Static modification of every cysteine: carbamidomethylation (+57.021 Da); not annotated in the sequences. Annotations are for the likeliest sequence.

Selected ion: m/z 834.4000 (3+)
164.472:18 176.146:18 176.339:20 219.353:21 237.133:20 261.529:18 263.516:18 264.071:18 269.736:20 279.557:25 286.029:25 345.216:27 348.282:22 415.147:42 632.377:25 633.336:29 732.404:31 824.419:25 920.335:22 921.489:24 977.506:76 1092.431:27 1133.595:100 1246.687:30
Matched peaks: 633.336: y5; 732.404: y6; 977.506: y9; 1133.595: y11; 1246.687: y12; 237.133: HV internal; 415.147: PDSD internal
Candidate peptides: {"ISFGDGTPDSDYIGVGSTVSHVYK": "fairly confident"}
Formula: C111H165N27O39
Error: +0.9 ppm
Backbone bonds with an ion: 5 of 23
Neutral mass: 2500.178 Da

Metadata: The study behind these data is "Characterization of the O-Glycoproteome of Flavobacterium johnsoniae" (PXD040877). The sample was sourced from Flavobacterium johnsoniae UW101. Sample conditions: strain: UW101; extract: SDS-PAGE gel bands, trypsin digest. The protein sample was treated with trypsin for digestion. For these measurements the instrument was Orbitrap Fusion Lumos.